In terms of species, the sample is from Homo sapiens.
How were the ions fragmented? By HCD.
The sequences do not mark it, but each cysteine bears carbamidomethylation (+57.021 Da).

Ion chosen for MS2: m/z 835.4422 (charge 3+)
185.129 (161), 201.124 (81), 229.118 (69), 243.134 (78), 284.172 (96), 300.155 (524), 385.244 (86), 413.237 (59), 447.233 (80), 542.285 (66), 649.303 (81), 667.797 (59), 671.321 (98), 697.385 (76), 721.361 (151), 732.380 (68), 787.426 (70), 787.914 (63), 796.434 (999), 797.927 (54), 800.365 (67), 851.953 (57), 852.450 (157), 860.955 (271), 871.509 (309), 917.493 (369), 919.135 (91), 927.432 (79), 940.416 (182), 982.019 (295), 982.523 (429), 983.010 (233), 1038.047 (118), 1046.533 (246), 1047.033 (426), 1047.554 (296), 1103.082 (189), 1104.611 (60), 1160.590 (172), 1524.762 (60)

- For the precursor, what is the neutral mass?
  Applying (m/z − 1.00728) × 3 yields 2503.305 Da.

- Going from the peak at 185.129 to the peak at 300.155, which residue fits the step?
  Difference 115.026, in line with aspartate (D) (residue mass 115.027).

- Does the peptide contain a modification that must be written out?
  None to report.

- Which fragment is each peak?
  - b2, 185.129
- internal DL-CO, 201.124
- internal DL, 229.118
- internal LE, 243.134
- y2, 284.172
- b3, 300.155
- a4, 385.244
- b4, 413.237
- y3, 447.233
- b5, 542.285
- b6, 671.321
- y12 2+, 697.385
- y14-H2O 2+, 787.426
- y14-NH3 2+, 787.914
- y14 2+, 796.434
- y15-H2O 2+, 851.953
- y15-NH3 2+, 852.450
- y15 2+, 860.955
- y7, 871.509
- y16 2+, 917.493
- y17 2+, 982.019
- y17 2+ iso1, 982.523
- y18 2+, 1046.533
- y18 2+ iso1, 1047.033
- y19 2+, 1103.082
- y20 2+, 1160.590

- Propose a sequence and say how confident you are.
  LADLEELEPTPGRPDPLTLYHK, 99%

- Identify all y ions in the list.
  y2, y3, y7, y12, y14, y15, y16, y17, y18, y19 and y20.